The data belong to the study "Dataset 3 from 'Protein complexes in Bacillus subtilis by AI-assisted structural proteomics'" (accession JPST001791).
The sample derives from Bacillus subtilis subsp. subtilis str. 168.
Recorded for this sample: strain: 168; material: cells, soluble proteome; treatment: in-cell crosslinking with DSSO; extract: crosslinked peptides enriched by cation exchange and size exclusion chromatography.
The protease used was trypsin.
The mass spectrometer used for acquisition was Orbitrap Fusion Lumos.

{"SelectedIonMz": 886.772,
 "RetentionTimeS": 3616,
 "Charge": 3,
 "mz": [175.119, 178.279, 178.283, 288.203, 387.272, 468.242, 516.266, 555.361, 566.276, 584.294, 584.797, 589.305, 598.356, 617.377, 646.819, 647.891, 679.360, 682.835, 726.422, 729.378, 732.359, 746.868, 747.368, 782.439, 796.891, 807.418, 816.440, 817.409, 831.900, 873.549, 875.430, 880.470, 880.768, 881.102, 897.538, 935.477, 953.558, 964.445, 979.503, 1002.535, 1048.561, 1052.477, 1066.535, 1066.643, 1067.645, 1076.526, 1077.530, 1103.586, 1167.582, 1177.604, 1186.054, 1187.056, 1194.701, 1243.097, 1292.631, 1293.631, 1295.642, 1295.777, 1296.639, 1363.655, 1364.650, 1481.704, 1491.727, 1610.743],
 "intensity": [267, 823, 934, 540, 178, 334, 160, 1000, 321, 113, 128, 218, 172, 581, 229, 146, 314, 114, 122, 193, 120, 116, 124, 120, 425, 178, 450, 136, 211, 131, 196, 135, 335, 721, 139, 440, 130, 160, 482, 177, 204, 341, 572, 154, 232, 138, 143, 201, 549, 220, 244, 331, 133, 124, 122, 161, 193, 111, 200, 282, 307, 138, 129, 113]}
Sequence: RM[Oxidation]YVLQQLEDAQTSYNM[Oxidation]PAVLR
Estimated confidence: 99%
Modified residues: oxidation on M2 and oxidation on M17
Elemental formula: C114H184N32O37S2
Calculated mass: 2657.2942 Da
Share of listed intensity explained: 63%
Protein: Surfactin synthase subunit 1 (srfAA, P27206)
Protein's organism: Bacillus subtilis
Observed mass: 2657.294 Da
Order taken from the database: R1-V4, N16-M17, P18-A19
Matched peaks:
ion	m/z
y5	555.36
prec-NH3 3+	881.10
y9	1066.54
y10	1167.58
y2	288.20
y8	979.50
y7	816.44
b7	935.48
b13 2+	796.89
b17 2+	1052.48
prec-H2O 3+	880.77
b7 2+	468.24
b4	566.28
b5	679.36
y1	175.12
b20 2+	1186.05
b10 2+	646.82
b9	1177.60
b9 2+	589.31
b14-NH3 2+	831.90
b8	1048.56
y10-CH4SO	1103.59
y11 isotope	1296.64
y11	1295.64
b6	807.42
y3	387.27
y9-CH4SO	1002.54
b10 isotope	1293.63
b8-NH3 2+	516.27
y13	1481.70
b12	1491.73
y10 2+ isotope	584.80
y21-NH3 2+	1243.10
b10	1292.63
y14	1610.74
y10 2+	584.29